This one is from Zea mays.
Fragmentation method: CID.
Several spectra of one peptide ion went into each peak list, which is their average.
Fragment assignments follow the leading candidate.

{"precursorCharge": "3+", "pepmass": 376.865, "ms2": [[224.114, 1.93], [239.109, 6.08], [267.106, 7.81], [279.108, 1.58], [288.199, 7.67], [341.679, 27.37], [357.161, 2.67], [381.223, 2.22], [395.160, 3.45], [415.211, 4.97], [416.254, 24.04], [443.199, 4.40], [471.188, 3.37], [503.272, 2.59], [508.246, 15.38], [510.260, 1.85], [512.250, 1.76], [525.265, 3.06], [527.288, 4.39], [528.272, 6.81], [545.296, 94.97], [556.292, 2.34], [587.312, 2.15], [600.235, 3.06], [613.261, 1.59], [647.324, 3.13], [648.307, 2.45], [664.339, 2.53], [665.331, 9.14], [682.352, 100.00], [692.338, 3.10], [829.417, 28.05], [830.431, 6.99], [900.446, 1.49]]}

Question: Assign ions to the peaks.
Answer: 288.199 [y2], 416.254 [y3], 545.296 [y4], 682.352 [y5], 341.679 [y5++], 829.417 [y6], 415.211 [y6++], 900.446 [y7], 508.246 [y8++], 357.161 [b6++], 527.288 [y4-H2O], 528.272 [y4-NH3], 664.339 [y5-H2O], 665.331 [y5-NH3], 239.109 [int(HE-CO)], 267.106 [int(HE)], 395.160 [int(HEQ)], 471.188 [int(DAFH)], 830.431 [y6 isotope]

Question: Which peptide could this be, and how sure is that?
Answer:
- LDAFHEQLR - 99%

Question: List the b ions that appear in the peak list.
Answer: b6.

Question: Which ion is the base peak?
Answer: Peak m/z 682.352 -> y5: the last 5 residues (HEQLR), charge 1+.

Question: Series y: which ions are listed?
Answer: y2, y3, y4, y5, y6, y7 and y8.